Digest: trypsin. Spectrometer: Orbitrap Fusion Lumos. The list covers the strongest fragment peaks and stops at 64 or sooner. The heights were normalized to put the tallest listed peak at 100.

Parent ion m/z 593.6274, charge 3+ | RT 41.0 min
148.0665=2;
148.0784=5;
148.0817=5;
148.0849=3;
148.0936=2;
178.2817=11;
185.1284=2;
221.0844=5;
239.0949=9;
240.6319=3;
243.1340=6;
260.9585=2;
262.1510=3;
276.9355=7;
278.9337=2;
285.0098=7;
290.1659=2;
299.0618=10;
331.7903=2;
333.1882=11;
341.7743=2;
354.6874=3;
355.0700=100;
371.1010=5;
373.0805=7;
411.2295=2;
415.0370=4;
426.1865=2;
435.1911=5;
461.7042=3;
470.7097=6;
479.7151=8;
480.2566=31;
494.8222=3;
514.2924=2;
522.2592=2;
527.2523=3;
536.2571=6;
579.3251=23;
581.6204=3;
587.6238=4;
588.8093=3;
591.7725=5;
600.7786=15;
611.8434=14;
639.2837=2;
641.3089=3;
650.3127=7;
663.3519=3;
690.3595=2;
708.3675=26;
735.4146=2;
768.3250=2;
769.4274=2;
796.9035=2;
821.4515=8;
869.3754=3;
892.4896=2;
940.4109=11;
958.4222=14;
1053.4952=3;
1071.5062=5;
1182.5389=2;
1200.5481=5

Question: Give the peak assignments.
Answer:
262.15 → y2
333.19 → y3
480.26 → y4
240.63 → y4^2
579.33 → y5
290.17 → y5^2
708.37 → y6
354.69 → y6^2
821.45 → y7
411.23 → y7^2
892.49 → y8
796.90 → y14^2
958.42 → b9
479.72 → b9^2
1071.51 → b10
536.26 → b10^2
1200.55 → b11
600.78 → b11^2
650.31 → b12^2
690.36 → y6-H2O
639.28 → b6-H2O
768.33 → b7-H2O
869.38 → b8-H2O
435.19 → b8-H2O^2
940.41 → b9-H2O
470.71 → b9-H2O^2
1053.50 → b10-H2O
527.25 → b10-H2O^2
1182.54 → b11-H2O
591.77 → b11-H2O^2
641.31 → b12-H2O^2
587.62 → parent-H2O^3
185.13 → internal-AL
243.13 → internal-LE

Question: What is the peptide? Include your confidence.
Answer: EGNERAETALEVFASR
Estimated probability: 0.99